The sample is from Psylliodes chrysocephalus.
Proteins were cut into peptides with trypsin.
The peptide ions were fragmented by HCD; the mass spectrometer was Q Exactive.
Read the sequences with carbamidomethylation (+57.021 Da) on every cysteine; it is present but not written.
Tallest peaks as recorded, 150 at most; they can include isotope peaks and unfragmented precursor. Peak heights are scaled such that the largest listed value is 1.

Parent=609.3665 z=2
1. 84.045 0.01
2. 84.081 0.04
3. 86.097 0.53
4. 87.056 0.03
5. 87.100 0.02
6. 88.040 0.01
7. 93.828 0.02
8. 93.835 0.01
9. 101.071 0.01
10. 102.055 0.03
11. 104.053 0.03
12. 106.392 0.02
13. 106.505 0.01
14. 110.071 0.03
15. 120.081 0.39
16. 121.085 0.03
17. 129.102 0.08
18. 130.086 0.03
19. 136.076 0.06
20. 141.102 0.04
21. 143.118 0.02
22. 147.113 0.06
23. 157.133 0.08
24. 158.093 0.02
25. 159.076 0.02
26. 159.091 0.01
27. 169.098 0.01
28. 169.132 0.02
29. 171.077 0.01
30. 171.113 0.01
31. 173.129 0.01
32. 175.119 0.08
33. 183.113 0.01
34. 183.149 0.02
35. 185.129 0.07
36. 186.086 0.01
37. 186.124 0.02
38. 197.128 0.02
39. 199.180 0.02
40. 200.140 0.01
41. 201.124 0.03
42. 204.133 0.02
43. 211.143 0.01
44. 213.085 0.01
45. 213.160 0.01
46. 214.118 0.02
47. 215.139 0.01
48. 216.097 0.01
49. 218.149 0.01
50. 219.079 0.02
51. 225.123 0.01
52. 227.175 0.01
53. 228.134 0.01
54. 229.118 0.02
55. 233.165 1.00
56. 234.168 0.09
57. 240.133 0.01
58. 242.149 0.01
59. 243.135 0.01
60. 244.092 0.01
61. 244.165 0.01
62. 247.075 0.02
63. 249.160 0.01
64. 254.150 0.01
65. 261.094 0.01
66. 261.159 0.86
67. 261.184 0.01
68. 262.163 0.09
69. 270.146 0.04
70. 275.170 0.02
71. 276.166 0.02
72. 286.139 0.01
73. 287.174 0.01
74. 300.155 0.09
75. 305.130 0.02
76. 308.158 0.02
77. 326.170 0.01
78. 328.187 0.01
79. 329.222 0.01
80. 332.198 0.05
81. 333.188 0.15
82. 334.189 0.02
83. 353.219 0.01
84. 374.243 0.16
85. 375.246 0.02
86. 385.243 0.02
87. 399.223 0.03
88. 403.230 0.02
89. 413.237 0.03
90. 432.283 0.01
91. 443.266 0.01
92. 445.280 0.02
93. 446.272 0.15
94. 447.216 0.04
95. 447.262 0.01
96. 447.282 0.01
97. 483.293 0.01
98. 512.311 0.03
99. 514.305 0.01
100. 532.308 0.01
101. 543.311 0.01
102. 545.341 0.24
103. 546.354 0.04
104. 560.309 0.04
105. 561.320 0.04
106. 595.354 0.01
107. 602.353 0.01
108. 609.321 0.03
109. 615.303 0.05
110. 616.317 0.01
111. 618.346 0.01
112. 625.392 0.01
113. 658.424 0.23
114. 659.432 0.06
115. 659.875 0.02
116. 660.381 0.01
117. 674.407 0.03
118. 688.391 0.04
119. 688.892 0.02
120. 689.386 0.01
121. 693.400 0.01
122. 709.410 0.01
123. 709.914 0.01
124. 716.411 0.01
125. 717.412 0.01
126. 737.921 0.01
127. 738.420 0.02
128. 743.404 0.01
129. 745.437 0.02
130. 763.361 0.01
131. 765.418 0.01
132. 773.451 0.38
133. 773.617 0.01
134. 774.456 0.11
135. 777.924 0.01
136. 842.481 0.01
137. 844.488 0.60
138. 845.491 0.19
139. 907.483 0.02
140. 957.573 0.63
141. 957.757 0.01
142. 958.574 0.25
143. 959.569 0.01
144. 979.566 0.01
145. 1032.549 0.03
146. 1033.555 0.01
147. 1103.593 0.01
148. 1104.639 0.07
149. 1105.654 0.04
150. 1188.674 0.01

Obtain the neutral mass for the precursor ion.
It comes to 1216.718 Da, via (m/z − 1.00728) × 2.

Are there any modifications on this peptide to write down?
No reportable modification.

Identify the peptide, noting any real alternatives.
- LFLADIVLGTR [near certain]

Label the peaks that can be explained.
86.10: L/I immonium | 87.10: L/I immonium M+1 | 88.04: D immonium | 120.08: F immonium | 121.09: F immonium M+1 | 143.12: internal-LG-CO | 157.13: internal-LA-CO | 158.09: y1-NH3 | 159.08: internal-GT | 171.11: internal-LG | 175.12: y1 | 185.13: internal-LA | 201.12: internal-DI-CO | 213.16: internal-IV | 229.12: internal-DI | 233.17: a2 | 234.17: a2 M+1 | 261.16: b2 | 262.16: b2 M+1 | 276.17: y2 | 300.16: internal-LAD | 328.19: internal-DIV | 332.20: internal-FLA | 333.19: y3 | 334.19: y3 M+1 | 374.24: b3 | 375.25: b3 M+1 | 399.22: internal-ADIV | 413.24: internal-LADI | 445.28: b4 | 446.27: y4 | 545.34: y5 | 560.31: b5 | 658.42: y6 | 659.43: y6 M+1 | 773.45: y7 | 774.46: y7 M+1 | 844.49: y8 | 845.49: y8 M+1 | 957.57: y9 | 958.57: y9 M+1 | 1104.64: y10